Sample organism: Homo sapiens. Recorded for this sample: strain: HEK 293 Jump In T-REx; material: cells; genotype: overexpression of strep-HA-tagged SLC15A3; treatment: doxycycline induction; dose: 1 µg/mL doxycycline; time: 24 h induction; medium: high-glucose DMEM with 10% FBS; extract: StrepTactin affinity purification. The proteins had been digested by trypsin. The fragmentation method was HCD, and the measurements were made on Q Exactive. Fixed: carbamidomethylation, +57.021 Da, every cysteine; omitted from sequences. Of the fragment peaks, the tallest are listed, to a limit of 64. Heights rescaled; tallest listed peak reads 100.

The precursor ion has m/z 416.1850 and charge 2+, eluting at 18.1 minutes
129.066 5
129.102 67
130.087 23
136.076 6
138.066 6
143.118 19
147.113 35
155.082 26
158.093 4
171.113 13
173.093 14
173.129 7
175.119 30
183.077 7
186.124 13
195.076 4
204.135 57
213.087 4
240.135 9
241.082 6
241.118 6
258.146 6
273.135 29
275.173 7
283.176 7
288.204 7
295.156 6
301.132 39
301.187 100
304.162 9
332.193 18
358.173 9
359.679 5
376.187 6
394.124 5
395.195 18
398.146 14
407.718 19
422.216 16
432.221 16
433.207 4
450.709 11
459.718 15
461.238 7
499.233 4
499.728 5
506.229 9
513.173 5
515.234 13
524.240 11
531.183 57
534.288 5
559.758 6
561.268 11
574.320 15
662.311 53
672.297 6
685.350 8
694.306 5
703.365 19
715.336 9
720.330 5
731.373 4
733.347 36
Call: HYDDPGK
Estimated confidence: probable
Molecular formula: C36H50N10O13
Error: -0.5 ppm
Share of listed intensity explained: 45%
Backbone bonds with an ion: 5 of 6
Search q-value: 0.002
Species: Homo sapiens
Neutral mass: 830.355 Da
Stretches of unproven order: none
What each peak is:
  129.102 y(1)-H2O
  130.087 y(1)-NH3
  136.076 Y immonium
  147.113 y(1)
  186.124 y(2)-H2O
  204.135 y(2)
  273.135 a(2)
  283.176 y(3)-H2O
  301.132 b(2)
  301.187 y(3)
  394.124 YDD internal
  398.146 b(3)-H2O
  513.173 b(4)-H2O
  531.183 b(4)
  694.306 y(6)